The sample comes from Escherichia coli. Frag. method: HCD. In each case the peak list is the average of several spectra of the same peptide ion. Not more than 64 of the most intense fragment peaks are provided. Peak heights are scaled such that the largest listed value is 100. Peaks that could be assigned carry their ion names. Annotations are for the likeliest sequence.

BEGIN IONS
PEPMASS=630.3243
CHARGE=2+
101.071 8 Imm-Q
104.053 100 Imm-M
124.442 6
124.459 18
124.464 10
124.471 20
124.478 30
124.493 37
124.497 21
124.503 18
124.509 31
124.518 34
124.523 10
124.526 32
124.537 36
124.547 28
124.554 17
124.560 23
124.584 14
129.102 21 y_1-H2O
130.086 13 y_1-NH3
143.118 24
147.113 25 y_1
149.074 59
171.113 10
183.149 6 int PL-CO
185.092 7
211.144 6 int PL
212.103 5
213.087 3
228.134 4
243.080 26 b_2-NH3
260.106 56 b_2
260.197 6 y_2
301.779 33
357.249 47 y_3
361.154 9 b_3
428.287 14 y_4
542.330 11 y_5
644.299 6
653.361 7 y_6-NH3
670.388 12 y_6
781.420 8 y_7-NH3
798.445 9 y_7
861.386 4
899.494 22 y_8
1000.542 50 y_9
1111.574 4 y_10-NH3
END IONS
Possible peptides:
* MQTTQQNAPLK 99%
Calculated mass: 1258.6340 Da; Bonds covered: 9 of 10; Protein: Probable S-methylmethionine permease (mmuP, Q47689); Location: 1-11; Residues the ladder does not order: M1-Q2